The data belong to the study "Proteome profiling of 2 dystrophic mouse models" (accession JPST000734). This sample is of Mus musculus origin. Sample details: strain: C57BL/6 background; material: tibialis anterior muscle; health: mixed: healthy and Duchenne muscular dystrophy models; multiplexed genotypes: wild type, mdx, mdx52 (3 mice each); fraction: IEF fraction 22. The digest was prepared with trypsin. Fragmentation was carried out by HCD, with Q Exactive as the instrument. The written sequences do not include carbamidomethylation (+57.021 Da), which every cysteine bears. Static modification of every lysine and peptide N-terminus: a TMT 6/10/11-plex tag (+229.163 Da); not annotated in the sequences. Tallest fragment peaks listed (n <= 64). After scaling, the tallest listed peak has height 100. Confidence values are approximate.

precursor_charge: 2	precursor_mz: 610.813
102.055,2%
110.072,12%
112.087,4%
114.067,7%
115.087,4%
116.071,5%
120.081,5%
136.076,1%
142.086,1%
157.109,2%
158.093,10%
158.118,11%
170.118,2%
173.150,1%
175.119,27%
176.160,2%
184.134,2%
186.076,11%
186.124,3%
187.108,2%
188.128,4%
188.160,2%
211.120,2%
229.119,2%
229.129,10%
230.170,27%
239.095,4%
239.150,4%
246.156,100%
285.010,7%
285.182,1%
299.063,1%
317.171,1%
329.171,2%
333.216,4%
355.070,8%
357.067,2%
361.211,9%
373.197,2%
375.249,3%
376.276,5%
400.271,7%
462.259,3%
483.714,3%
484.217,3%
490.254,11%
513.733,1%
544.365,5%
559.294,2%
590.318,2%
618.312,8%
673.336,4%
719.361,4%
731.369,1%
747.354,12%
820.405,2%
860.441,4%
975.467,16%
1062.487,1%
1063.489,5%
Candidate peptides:
  MEQELDAR	near certain, 99%
Monoisotopic mass: 1219.6070 Da | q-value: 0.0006 | Species: Mus musculus | Stretches of unproven order: none
Peak annotations:
* 175.12 = y1
* 246.16 = y2
* 731.37 = y6
* 361.21 = b1
* 490.25 = b2
* 618.31 = b3
* 747.35 = b4
* 860.44 = b5
* 975.47 = b6
* 157.11 = y1-H2O
* 158.09 = y1-NH3
* 229.13 = y2-NH3
* 333.22 = a1
* 462.26 = a2
* 590.32 = a3
* 719.36 = a4
* 229.12 = int. LD
* 102.06 = immonium E
* 112.09 = immonium R-NH3
* 230.17 = tag ion